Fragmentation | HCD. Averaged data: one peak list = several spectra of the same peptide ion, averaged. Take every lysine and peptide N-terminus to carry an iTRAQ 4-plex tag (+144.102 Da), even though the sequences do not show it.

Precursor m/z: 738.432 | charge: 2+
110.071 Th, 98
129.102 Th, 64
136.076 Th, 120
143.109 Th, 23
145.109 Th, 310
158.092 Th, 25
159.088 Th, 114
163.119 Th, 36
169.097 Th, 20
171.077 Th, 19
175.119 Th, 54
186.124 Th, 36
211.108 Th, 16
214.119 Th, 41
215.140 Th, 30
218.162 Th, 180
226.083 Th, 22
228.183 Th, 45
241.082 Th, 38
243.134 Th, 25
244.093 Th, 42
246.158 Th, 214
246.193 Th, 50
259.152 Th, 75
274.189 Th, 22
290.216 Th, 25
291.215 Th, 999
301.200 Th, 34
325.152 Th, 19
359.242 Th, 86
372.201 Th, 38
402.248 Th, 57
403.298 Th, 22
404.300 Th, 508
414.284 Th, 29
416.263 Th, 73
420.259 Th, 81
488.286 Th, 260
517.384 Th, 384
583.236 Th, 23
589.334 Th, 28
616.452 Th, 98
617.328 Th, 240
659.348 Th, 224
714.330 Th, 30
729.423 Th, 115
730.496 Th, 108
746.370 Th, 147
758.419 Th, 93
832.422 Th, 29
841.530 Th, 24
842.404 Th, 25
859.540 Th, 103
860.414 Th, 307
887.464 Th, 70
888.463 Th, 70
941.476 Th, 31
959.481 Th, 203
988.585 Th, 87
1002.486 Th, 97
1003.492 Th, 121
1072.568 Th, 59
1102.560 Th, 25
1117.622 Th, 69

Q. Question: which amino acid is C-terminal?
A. Residue: lysine (K).

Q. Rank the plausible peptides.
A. TIEEENVLIK
Confidence: 0.99
Alternatives: -

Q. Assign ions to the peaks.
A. 291.22: y1, 404.30: y2, 517.38: y3, 145.11: intact tag, 860.41: b6, 488.29: b3, 617.33: b4, 246.16: b1, 959.48: b7, 218.16: a1, 746.37: b5, 729.42: prec-H2O++, 730.50: y5, 859.54: y6, 616.45: y4, 988.59: y7, 359.24: b2, 1117.62: y8, 1072.57: b8, 244.09: int(EN), 214.12: int(NV), 186.12: int(NV-CO), 941.48: b7-H2O, 215.14: int(IE-CO), 832.42: a6, 589.33: a4, 842.40: b6-H2O, 243.13: int(IE), 841.53: y6-H2O, 274.19: y1-NH3, 226.08: int(EN-H2O)

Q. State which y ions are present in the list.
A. y1, y2, y3, y4, y5, y6, y7 and y8.

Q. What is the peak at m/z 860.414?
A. mz=860.414; ion=b6; description=the first 6 residues (TIEEEN), charge 1+